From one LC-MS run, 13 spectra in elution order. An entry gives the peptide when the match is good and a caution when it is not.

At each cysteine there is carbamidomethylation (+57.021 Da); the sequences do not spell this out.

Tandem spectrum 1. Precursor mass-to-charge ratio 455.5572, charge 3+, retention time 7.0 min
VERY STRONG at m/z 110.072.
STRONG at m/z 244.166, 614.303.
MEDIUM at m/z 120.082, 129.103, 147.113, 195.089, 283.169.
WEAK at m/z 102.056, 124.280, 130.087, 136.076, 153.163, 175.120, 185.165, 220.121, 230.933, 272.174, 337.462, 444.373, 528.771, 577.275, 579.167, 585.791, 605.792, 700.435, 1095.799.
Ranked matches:
  HGNFQSEHRPR | 95%
Backbone bonds with an ion: 6 of 10
Annotation: imm E = 102.056; imm H = 110.072; imm F = 120.082; y1 = 175.120; b2 = 195.089; y2 = 272.174; y4(2+) = 283.169; y8(2+) = 528.771; y9-NH3(2+) = 577.275; y9(2+) = 585.791; y10-NH3(2+) = 605.792; y10(2+) = 614.303

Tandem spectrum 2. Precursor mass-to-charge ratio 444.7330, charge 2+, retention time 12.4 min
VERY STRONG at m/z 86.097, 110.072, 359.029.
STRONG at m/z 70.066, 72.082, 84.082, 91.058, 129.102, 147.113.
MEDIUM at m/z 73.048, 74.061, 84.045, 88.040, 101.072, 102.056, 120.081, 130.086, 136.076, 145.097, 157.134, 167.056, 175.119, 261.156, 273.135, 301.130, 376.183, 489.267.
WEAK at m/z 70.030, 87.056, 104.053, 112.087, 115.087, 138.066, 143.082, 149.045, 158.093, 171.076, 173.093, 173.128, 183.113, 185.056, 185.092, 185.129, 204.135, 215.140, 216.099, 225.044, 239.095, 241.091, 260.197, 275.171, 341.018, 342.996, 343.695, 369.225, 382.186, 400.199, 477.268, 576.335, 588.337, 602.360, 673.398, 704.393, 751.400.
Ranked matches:
  HYPKESK | 35%
Annotation: imm P = 70.066; imm E-H2O = 84.045; imm K-NH3 = 84.082; imm E = 102.056; imm H = 110.072; y1-H2O = 129.102; y1-NH3 = 130.086; imm Y = 136.076; y1 = 147.113; a2 = 273.135; b2 = 301.130; y5 = 588.337; y6 = 751.400

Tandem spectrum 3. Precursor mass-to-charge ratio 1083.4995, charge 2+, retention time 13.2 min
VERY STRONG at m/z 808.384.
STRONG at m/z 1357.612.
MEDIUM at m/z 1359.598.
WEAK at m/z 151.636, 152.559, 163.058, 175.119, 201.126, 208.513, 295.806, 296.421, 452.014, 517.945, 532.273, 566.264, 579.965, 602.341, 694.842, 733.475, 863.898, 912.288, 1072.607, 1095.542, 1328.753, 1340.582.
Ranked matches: unidentified

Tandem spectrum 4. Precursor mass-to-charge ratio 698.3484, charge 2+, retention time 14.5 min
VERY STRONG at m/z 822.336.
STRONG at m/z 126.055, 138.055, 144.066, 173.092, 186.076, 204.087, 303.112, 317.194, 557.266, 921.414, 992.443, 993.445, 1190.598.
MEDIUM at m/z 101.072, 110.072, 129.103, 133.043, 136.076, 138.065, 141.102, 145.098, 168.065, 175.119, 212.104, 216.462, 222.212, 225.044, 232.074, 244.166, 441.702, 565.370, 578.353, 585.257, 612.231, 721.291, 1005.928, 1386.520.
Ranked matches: none found

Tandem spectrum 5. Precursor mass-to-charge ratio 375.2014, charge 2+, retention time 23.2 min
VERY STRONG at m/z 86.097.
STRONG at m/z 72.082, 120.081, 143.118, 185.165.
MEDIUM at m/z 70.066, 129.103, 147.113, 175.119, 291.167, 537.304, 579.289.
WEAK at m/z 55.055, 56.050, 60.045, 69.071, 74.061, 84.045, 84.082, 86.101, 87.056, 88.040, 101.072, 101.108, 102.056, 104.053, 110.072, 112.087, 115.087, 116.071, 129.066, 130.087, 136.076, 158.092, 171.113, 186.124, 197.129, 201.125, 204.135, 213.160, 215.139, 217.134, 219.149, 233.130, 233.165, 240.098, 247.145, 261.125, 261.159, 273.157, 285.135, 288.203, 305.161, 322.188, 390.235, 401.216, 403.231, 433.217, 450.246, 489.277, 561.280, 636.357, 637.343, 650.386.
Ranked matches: unassigned

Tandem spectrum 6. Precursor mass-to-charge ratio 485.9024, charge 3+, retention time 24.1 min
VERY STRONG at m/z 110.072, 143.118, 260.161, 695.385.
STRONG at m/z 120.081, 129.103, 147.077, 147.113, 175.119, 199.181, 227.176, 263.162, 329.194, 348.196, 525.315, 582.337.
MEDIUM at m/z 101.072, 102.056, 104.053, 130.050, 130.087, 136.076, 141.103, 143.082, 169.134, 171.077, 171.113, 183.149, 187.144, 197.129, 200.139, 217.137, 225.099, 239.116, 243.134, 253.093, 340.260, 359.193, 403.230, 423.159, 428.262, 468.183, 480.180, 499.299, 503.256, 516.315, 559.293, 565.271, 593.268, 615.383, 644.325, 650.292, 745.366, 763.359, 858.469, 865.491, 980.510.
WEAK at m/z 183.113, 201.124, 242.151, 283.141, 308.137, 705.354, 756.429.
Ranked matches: unassigned

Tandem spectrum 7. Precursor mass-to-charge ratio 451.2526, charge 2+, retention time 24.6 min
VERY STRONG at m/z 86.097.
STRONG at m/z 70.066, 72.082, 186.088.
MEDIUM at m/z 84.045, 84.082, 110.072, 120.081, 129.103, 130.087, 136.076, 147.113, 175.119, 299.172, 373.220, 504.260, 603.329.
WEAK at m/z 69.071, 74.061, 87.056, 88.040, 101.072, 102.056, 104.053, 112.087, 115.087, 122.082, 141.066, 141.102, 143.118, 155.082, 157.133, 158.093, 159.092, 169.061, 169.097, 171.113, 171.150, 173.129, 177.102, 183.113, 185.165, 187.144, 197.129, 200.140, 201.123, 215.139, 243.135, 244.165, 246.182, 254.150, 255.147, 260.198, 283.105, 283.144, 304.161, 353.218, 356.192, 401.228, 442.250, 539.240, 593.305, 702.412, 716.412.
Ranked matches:
  ANLVMPTR | 75%
Annotation: imm P = 70.066; imm V = 72.082; imm T = 74.061; imm L/I = 86.097; imm N = 87.056; imm M = 104.053; imm R-NH3 = 112.087; a2 = 158.093; b2-NH3 = 169.061; y1 = 175.119; b2 = 186.088; b3 = 299.172; y3-NH3 = 356.192; y3 = 373.220; p-H2O(2+) = 442.250; y4 = 504.260; y5 = 603.329; y6 = 716.412

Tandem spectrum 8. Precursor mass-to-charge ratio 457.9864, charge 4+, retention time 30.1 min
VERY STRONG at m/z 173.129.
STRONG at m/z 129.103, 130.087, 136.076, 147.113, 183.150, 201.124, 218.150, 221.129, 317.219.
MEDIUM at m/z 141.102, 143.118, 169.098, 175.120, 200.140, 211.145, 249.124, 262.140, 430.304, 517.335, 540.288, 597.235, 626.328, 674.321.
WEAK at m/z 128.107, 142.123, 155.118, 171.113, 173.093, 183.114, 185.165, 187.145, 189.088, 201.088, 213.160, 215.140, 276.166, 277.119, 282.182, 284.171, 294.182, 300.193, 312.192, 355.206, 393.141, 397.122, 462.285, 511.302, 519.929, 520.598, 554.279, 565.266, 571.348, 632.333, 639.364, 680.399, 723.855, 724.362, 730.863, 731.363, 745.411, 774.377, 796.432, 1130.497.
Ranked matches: no reliable match

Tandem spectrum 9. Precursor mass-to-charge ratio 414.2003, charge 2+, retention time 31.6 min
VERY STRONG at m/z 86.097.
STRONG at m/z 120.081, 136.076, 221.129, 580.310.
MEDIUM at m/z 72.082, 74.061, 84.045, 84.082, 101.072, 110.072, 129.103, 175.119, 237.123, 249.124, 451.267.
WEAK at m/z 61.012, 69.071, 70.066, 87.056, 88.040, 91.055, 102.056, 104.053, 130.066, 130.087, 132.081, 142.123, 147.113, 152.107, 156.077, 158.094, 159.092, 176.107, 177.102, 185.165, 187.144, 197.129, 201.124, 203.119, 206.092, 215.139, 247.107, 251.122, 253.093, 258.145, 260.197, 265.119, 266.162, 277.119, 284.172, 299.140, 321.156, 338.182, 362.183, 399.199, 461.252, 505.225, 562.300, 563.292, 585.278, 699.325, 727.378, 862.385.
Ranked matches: not identified

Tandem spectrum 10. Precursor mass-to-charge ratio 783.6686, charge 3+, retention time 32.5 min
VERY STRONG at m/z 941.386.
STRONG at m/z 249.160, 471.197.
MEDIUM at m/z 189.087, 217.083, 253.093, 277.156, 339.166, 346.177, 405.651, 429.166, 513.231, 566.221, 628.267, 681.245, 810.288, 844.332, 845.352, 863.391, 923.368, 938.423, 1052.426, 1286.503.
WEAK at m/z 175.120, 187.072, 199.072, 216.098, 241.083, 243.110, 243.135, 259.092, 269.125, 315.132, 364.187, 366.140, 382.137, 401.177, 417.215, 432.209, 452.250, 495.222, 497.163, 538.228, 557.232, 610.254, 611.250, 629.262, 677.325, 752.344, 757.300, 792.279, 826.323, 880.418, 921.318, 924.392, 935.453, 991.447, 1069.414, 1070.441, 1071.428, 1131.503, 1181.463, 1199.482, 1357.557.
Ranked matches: none found

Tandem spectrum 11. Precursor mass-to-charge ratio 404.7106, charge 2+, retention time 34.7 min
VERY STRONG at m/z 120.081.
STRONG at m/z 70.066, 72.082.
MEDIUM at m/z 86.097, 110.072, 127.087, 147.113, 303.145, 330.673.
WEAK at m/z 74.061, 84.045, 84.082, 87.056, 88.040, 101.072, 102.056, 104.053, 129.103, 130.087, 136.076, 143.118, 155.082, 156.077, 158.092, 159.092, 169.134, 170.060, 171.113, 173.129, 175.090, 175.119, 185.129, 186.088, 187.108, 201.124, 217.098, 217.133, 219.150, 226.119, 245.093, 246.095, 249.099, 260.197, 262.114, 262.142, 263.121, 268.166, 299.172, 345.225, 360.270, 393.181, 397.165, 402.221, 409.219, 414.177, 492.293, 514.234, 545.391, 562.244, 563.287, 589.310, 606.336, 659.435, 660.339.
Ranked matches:
  FPGLMDK isolated at M+1 | 75%
Annotation: imm P = 70.066; imm K-NH3 = 84.082; imm L/I = 86.097; imm D = 88.040; imm M = 104.053; imm F = 120.081; int. PG-CO = 127.087; y1-H2O = 129.103; y1-NH3 = 130.087; int. GL-CO = 143.118; y1 = 147.113; int. PG = 155.082; int. GL = 171.113; a2 = 217.133; y2 = 262.142; int. PGL = 268.166; y6(2+) = 330.673; y3 = 393.181; int. PGLMD = 514.234; y5 = 563.287; y6 = 660.339

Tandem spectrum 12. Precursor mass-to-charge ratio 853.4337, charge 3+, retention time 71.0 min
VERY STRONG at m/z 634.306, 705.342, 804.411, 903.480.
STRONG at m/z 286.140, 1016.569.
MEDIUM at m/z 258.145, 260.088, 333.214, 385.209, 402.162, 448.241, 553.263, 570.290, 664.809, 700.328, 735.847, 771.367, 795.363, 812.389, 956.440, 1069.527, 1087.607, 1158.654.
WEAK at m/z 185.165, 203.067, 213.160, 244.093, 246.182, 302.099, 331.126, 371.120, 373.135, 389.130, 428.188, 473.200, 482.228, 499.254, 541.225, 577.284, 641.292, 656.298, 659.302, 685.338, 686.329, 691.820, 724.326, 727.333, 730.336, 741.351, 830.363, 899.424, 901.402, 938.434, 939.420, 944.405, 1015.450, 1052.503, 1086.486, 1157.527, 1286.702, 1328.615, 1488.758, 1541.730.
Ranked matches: no reliable match

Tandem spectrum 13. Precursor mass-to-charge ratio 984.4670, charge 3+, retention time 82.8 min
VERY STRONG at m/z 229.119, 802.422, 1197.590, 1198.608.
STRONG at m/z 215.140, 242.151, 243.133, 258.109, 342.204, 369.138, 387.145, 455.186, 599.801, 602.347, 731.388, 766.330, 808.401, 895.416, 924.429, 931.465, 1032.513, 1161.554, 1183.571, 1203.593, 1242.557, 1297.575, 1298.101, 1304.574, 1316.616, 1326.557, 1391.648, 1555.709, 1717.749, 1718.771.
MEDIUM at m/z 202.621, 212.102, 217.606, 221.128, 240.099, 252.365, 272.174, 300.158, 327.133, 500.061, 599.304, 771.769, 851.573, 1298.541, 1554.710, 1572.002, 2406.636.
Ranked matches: unidentified

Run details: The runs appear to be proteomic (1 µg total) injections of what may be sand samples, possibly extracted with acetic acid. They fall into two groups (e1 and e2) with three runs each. Proteolysis was carried out with trypsin. Fragmentation method: HCD.